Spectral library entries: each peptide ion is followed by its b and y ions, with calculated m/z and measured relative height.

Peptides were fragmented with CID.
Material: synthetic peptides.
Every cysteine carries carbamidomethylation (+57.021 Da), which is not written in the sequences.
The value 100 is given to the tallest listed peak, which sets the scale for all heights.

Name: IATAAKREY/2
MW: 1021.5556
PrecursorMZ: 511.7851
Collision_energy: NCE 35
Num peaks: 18
185.128 6 b2
286.176 4 b3
311.124 4 y2
333.682 5 y5++
357.213 5 b4
369.201 7 y6++
419.725 100 y7++
421.248 20 b8++
428.250 15 b5
455.243 35 y8++
467.225 16 y3
556.345 1 b6
595.320 34 y4
666.357 26 y5
712.446 3 b7
737.394 23 y6
838.442 21 y7
909.479 2 y8

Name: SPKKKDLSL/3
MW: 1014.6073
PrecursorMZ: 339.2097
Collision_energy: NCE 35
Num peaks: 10
132.102 10 y1
157.097 1 b3++
185.092 1 b2
219.134 3 y2
285.192 1 b5++
342.706 5 b6++
399.248 15 b7++
416.269 4 y7++
442.764 100 b8++
464.795 5 y8++

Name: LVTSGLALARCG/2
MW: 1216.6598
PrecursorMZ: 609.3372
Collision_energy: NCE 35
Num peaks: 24
213.160 10 b2
236.070 32 y2
314.207 7 b3
324.168 1 y6++
392.171 58 y3
401.239 5 b4
409.221 2 y8++
452.737 2 y9++
458.261 9 b5
463.208 85 y4
491.806 15 b10++
503.261 44 y10++
552.795 5 y11++
571.345 100 b6
576.292 67 y5
642.382 28 b7
647.329 68 y6
755.466 37 b8
760.413 19 y7
817.435 24 y8
826.503 39 b9
904.467 20 y9
982.604 93 b10
1005.515 50 y10

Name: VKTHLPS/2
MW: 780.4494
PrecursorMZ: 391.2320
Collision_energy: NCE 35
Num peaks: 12
203.103 100 y2
228.171 10 b2
290.184 2 b5++
316.187 21 y3
329.218 17 b3
338.711 29 b6++
341.698 18 y6++
453.246 3 y4
466.277 19 b4
554.293 38 y5
579.361 80 b5
682.388 8 y6

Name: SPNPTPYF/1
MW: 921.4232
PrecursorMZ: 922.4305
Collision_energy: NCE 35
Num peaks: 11
299.135 3 b3
329.150 6 y2
396.188 2 b4
426.202 90 y3
497.235 88 b5
527.250 15 y4
594.288 2 b6
624.303 100 y5
738.346 50 y6
757.352 42 b7
835.398 6 y7

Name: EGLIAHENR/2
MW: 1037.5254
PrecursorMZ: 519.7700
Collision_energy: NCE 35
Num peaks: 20
175.119 5 y1
187.071 9 b2
278.135 8 y4++
289.162 29 y2
300.155 24 b3
313.654 11 y5++
370.196 25 y6++
413.239 9 b4
418.204 25 y3
426.738 16 y7++
432.714 3 b8++
455.249 33 y8++
484.277 9 b5
555.263 66 y4
621.336 10 b6
626.300 100 y5
739.385 27 y6
750.378 19 b7
852.469 2 y7
864.421 5 b8

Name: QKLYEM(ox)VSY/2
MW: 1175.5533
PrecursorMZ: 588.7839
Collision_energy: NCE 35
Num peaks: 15
182.081 27 y1
269.113 88 y2
368.182 12 y3
370.245 9 b3
454.731 18 b7++
498.247 100 b8++
515.217 33 y4
533.308 61 b4
644.260 39 y5
662.351 12 b5
807.323 12 y6
809.386 12 b6
908.455 76 b7
920.407 27 y7
995.487 30 b8